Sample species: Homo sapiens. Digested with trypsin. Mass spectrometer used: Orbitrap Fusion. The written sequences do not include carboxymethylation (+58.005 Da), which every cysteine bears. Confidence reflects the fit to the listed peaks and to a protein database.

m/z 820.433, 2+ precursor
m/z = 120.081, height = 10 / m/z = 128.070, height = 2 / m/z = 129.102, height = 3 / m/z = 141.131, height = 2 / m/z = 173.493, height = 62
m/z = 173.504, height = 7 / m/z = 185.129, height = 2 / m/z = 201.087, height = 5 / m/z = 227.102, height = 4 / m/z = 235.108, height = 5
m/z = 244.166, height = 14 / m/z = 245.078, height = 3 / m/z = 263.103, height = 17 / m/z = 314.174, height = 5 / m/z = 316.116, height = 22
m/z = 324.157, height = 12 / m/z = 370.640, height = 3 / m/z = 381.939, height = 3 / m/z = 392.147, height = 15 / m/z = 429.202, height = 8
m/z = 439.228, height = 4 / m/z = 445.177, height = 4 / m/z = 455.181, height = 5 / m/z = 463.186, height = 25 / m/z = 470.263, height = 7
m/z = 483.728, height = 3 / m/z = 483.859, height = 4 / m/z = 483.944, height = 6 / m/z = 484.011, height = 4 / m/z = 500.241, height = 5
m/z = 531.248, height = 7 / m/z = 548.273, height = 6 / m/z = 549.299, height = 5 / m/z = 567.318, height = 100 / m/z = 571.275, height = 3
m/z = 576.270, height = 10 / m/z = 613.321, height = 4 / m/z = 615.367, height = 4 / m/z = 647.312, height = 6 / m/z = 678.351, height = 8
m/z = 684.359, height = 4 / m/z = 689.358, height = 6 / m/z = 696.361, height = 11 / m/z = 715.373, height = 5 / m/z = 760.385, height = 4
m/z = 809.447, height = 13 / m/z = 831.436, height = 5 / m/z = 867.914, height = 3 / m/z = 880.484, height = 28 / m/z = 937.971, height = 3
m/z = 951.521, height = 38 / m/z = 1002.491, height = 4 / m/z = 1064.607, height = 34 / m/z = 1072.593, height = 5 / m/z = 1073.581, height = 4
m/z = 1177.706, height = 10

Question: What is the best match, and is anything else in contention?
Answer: FDEAILAALEPPEPK, very strong

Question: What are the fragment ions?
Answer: 120.081 imm(F), 129.102 y1-H2O, 185.129 AI internal, 201.087 EA internal, 235.108 a2, 244.166 y2, 245.078 DE internal, 263.103 b2, 314.174 EAI internal, 316.116 DEA internal, 324.157 EPP internal, 392.147 b3, 429.202 DEAI internal, 445.177 b4-H2O, 463.186 b4, 470.263 y4, 548.273 a5, 567.318 y5, 576.270 b5, 678.351 y6-H2O, 689.358 b6, 696.361 y6, 760.385 b7, 809.447 y7, 831.436 b8, 880.484 y8, 951.521 y9, 1064.607 y10

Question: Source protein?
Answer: Cell division control protein 42 homolog (CDC42, P60953), residues 169 to 183.

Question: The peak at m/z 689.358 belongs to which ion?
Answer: m/z 689.358 is due to b6, that is, the first 6 residues (FDEAIL), charge 1+.